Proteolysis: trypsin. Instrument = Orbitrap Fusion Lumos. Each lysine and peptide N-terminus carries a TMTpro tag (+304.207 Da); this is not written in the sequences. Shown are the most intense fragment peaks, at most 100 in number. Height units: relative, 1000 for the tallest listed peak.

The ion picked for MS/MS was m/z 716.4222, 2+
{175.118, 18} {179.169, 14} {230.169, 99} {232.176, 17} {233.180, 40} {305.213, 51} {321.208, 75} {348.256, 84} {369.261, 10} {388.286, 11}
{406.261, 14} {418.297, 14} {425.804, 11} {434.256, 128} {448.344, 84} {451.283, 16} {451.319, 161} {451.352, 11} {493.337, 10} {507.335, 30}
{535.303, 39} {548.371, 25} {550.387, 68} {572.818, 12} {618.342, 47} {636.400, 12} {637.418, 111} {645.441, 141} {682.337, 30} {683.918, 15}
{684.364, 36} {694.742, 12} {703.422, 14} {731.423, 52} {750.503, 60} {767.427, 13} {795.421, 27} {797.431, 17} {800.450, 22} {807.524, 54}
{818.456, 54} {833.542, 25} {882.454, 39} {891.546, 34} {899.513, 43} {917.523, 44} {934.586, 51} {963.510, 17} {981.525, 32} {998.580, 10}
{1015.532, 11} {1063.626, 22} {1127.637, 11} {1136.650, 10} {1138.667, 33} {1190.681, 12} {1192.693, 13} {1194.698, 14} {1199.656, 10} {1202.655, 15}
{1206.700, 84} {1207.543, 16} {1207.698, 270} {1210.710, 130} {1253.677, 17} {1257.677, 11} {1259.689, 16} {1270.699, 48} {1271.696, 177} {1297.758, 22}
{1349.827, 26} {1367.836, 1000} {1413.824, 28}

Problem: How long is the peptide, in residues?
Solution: 7 residues long.

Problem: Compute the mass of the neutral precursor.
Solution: The neutral mass is 1430.830 Da, from (m/z − 1.00728) × 2.

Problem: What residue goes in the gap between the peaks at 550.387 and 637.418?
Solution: The distance between the peaks is 87.031, which fits the residue mass of serine (S), 87.032.

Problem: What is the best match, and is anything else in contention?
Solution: ETM[Oxidation]LSVK
P(correct): 0.99

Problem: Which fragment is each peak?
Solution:
451.319: y1 +K
550.387: y2 +V
637.418: y3 +S
750.503: y4 +L
998.580: y6 +TM[Oxidation]
434.256: b1 +E
535.303: b2 +T
682.337: b3 +M[Oxidation]
795.421: b4 +L
882.454: b5 +S
981.525: b6 +V
833.542: y5-CH4SO
934.586: y6-CH4SO
618.342: b3-CH4SO
731.423: b4-CH4SO
818.456: b5-CH4SO
917.523: b6-CH4SO
963.510: b6-H2O
406.261: a1
767.427: a4
305.213: whole tag

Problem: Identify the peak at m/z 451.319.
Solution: The peak at m/z 451.319 is the ion y1, which here means the last residue (K), charge 1+.